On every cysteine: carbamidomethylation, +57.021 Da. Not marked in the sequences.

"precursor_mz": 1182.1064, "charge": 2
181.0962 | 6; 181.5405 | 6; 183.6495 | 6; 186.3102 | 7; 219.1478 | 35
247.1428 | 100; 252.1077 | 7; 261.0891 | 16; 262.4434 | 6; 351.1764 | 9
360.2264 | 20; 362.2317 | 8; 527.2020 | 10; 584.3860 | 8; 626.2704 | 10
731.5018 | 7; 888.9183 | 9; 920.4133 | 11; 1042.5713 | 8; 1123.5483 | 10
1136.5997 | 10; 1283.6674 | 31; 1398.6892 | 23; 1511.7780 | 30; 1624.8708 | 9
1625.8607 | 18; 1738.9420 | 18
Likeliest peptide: M[Oxidation]QHNVLILDFGSQYTQLIAR
Confidence: 0.90
Mods: oxidation on M1
Monoisotopic mass: 2362.2104 Da
Error: -5.1 ppm
Intensity explained: 30%
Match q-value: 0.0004
From protein: GMP synthase [glutamine-hydrolyzing] (guaA, A5FHB4)
Protein positions: 1-20
Ion assignments: y10 = 1136.5997; y11 = 1283.6674; y12 = 1398.6892; y13 = 1511.7780; y14 = 1624.8708; b4 = 527.2020; b5 = 626.2704; internal-HNV = 351.1764

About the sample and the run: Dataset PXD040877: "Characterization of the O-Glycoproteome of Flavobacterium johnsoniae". Sample organism: Flavobacterium johnsoniae UW101. Conditions of this sample: strain: UW101; material: soluble fraction; extract: SDS-PAGE gel bands, trypsin digest. enzyme=trypsin. Mass spectrometer used: Orbitrap Fusion Lumos.